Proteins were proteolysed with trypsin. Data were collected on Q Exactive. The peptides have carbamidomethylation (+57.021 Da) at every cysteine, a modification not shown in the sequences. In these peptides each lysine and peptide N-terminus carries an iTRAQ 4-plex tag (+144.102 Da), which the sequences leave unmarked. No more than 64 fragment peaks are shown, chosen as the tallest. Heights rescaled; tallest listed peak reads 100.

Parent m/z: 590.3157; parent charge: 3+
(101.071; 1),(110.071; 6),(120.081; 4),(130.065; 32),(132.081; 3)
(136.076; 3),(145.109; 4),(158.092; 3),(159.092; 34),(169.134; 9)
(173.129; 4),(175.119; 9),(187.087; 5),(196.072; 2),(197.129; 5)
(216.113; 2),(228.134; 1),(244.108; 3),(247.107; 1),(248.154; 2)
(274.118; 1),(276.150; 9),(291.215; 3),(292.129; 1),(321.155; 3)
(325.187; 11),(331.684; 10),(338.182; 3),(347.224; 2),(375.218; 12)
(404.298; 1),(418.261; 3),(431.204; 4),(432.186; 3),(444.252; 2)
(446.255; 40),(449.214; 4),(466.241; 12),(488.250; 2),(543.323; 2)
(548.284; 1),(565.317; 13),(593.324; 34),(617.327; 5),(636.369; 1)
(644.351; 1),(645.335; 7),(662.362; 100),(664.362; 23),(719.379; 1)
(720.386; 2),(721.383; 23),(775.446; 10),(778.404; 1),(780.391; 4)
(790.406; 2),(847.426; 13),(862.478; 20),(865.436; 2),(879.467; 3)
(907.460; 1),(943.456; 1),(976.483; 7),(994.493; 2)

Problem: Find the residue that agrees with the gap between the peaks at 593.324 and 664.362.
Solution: That is a gap of 71.038, so it matches alanine (A) (residue mass 71.037).

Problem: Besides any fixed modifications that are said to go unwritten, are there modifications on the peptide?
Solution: Modifications to report: none.

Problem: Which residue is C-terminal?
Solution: Arginine, written R.

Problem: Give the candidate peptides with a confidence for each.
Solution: MVAFAGWSLPVQYR
Confidence: near certain, 99%

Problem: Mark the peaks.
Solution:
101.071  imm. Q
120.081  imm. F
136.076  imm. Y
145.109  cleaved tag
158.092  y1-NH3
159.092  imm. W
169.134  internal PV-CO
175.119  y1
197.129  internal PV
216.113  internal GW-CO
228.134  internal VQ
244.108  internal GW
248.154  a1
274.118  internal WS
276.150  b1
292.129  internal QY
321.155  y2-NH3
325.187  internal PVQ
331.684  y5++
338.182  y2
347.224  a2
375.218  b2
418.261  a3
446.255  b3
449.214  y3-NH3
466.241  y3
488.250  internal PVQY
548.284  y4-NH3
593.324  b4
636.369  a5
645.335  y5-NH3
662.362  y5
664.362  b5
721.383  b6
775.446  y6
862.478  y7
879.467  a7
907.460  b7
976.483  b8-H2O
994.493  b8

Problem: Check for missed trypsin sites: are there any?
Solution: Count: 0.